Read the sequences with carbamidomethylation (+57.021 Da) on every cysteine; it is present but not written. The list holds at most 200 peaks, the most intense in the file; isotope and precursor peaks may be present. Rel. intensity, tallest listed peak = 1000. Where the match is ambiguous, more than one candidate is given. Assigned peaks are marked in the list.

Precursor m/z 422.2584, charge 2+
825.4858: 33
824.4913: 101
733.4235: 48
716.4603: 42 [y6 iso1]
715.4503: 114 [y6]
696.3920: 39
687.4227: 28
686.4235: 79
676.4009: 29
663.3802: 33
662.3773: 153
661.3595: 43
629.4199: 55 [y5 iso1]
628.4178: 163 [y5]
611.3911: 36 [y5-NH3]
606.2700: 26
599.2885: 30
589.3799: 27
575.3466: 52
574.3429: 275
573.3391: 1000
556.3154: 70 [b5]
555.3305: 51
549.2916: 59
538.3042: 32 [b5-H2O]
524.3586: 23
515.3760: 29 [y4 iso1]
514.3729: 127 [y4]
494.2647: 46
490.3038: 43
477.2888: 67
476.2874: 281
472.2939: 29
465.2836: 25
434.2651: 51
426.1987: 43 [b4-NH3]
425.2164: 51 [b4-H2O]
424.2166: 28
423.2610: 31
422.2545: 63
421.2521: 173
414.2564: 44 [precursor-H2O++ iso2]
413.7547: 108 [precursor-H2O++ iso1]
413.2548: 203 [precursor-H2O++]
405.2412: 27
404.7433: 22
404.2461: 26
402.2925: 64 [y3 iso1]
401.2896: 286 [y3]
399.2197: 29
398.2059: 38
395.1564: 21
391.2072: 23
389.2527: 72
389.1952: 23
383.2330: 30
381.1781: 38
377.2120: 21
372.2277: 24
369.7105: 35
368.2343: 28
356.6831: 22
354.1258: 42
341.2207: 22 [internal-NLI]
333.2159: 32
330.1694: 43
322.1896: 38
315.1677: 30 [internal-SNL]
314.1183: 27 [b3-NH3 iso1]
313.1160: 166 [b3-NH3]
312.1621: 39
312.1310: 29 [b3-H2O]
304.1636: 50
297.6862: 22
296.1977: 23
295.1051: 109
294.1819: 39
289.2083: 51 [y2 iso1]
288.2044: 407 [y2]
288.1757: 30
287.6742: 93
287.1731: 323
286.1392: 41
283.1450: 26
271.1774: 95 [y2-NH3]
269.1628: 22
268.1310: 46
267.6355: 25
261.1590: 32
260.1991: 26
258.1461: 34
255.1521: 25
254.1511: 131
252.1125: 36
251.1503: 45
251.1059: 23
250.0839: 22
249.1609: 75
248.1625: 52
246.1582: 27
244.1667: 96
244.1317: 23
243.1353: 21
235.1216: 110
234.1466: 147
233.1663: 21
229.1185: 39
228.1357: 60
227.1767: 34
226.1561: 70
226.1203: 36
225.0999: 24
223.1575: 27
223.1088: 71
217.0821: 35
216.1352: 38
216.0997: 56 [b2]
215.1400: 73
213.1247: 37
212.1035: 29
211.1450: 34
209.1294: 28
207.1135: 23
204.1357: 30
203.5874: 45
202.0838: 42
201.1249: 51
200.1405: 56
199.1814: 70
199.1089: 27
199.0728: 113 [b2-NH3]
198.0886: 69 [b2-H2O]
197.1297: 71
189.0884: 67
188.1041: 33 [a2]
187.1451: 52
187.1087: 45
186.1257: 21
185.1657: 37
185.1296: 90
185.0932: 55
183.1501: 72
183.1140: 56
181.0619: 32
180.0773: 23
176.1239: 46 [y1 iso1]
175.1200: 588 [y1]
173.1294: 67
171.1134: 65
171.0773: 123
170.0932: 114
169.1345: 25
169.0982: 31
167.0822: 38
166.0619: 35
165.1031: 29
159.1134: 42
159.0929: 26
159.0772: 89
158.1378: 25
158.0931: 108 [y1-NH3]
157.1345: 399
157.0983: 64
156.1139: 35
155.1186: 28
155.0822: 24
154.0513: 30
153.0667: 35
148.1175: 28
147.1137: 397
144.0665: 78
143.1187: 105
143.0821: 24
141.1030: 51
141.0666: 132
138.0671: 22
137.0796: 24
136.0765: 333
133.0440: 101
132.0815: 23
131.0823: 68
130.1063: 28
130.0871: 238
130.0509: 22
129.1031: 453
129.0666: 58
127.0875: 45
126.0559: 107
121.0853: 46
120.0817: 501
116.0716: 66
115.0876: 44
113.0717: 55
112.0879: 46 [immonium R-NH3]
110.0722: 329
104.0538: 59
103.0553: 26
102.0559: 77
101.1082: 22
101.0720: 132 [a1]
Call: QSNLIIR
How sure: 99%
Not ruled out: nothing close
PTMs: none
Formula: C36H66N12O11
Explained intensity: 23%
Bond coverage: 6 of 6
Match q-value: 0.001
Observed mass: 842.502 Da

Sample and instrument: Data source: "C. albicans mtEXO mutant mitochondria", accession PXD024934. Taxonomy: Candida albicans. Sample conditions: material: isolated mitochondria; extract: FASP trypsin digest. The peptides come from proteins digested with trypsin. Spectra were recorded on LTQ Orbitrap Elite using HCD fragmentation.